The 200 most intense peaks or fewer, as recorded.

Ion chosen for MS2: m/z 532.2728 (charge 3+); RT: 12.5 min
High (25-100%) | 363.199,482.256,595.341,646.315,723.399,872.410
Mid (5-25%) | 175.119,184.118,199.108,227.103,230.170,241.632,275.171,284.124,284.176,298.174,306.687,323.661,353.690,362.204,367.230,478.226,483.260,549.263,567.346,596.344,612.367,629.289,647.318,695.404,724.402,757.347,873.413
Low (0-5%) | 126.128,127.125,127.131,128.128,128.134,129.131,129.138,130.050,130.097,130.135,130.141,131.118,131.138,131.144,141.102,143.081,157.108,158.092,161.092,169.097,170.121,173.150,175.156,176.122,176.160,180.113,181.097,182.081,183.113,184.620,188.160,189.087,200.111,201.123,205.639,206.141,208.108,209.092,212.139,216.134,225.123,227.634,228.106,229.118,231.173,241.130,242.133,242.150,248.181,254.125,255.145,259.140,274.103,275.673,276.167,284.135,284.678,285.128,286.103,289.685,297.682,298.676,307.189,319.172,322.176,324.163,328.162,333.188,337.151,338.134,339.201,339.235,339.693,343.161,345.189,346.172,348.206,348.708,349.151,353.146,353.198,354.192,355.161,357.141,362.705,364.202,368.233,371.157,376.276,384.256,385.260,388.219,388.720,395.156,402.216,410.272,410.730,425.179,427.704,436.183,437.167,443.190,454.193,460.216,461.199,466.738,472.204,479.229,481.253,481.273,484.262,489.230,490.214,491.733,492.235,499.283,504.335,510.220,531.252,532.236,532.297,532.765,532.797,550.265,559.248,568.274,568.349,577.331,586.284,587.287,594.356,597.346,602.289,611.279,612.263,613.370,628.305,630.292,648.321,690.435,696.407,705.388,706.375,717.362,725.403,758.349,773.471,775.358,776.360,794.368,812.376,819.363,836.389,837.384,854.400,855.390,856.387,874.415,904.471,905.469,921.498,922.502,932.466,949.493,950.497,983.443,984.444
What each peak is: 482.256 -> b(2), 646.315 -> y(6), 595.341 -> b(3), 363.199 -> y(3), 872.410 -> y(8), 723.399 -> b(4), 647.318 -> y(6) iso1, 241.632 -> b(2)++, 367.230 -> b(1), 483.260 -> b(2) iso1, 199.108 -> int. PE-CO, 873.413 -> y(8) iso1, 227.103 -> int. PE, 549.263 -> y(5), 362.204 -> b(4)++, 230.170 -> whole tag, 175.119 -> y(1), 596.344 -> b(3) iso1, 724.402 -> b(4) iso1, 323.661 -> y(6)++, 284.124 -> int. PAD, 478.226 -> y(4), 695.404 -> a(4), 298.174 -> b(3)++, 567.346 -> a(3), 629.289 -> y(6)-NH3, 184.118 -> b(1)++, 757.347 -> y(7)-H2O, 353.690 -> b(4)-NH3++, 775.358 -> y(7), 364.202 -> y(3) iso1, 130.135 -> reporter, 339.235 -> a(1), 242.133 -> b(2)++ iso1, 131.144 -> reporter, 141.102 -> int. PA-CO, 128.134 -> reporter, 127.131 -> reporter, 128.128 -> reporter, 371.157 -> int. PADS, 126.128 -> reporter, 129.138 -> reporter, 209.092 -> int. PE-H2O, 362.705 -> b(4)++ iso1, 628.305 -> y(6)-H2O, 130.141 -> reporter, 127.125 -> reporter, 158.092 -> y(1)-NH3, 550.265 -> y(5) iso1, 129.131 -> reporter, 131.138 -> reporter, 461.199 -> y(4)-NH3, 324.163 -> y(6)++ iso1, 276.167 -> y(2), 201.123 -> int. DL-CO, 368.233 -> b(1) iso1, 696.407 -> a(4) iso1, 259.140 -> y(2)-NH3, 648.321 -> y(6) iso2, 169.097 -> int. PA, 630.292 -> y(6)-NH3 iso1, 758.349 -> y(7)-H2O iso1, 874.415 -> y(8) iso2, 298.676 -> b(3)++ iso1, 345.189 -> y(3)-H2O, 479.229 -> y(4) iso1, 346.172 -> y(3)-NH3, 568.349 -> a(3) iso1, 855.390 -> y(8)-NH3, 776.360 -> y(7) iso1, 354.192 -> b(4)-NH3++ iso1, 491.733 -> y(9)-H2O++, 228.106 -> int. PE iso1, 854.400 -> y(8)-H2O, 983.443 -> y(9)-NH3, 706.375 -> b(4)-NH3, 353.198 -> b(4)-H2O++, 949.493 -> b(6), 484.262 -> b(2) iso2, 200.111 -> int. PE-CO iso1, 472.204 -> int. PADST, 921.498 -> a(6), 189.087 -> int. ST, 705.388 -> b(4)-H2O, 510.220 -> int. PEPAD, 725.403 -> b(4) iso2, 427.704 -> y(8)-H2O++, 274.103 -> int. ADS, 597.346 -> b(3) iso2, 231.173 -> whole tag iso1, 460.216 -> y(4)-H2O, 176.122 -> y(1) iso1, 184.620 -> b(1)++ iso1, 984.444 -> y(9)-NH3 iso1, 492.235 -> y(9)-H2O++ iso1, 932.466 -> b(6)-NH3, 337.151 -> int. QPE-H2O, 339.201 -> int. LQP, 242.150 -> int. LQ, 950.497 -> b(6) iso1, 856.387 -> y(8)-NH3 iso1, 410.730 -> b(5)++, 161.092 -> int. ST-CO, 355.161 -> int. QPE, 229.118 -> int. DL, 922.502 -> a(6) iso1, 157.108 -> y(1)-H2O, 577.331 -> b(3)-H2O, 466.738 -> b(6)-NH3++, 402.216 -> b(5)-NH3++
Interpretation: (+229.16)-HDLQPEPADSTR
Confidence: firm
Mass error: +1.0 ppm; Matched intensity: 83%; Bond coverage: 11 of 11; From protein: Metal transporter (Cnnm3, D4ACK7); Location: 613-624; Species: Rattus norvegicus; Order not fixed by the main ion series: none

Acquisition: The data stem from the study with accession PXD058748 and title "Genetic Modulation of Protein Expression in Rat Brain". The sample is from Rattus norvegicus. Experimental condition: material: whole brain. The digest was prepared with trypsin. The instrument was Orbitrap Fusion, and the fragmentation method was HCD.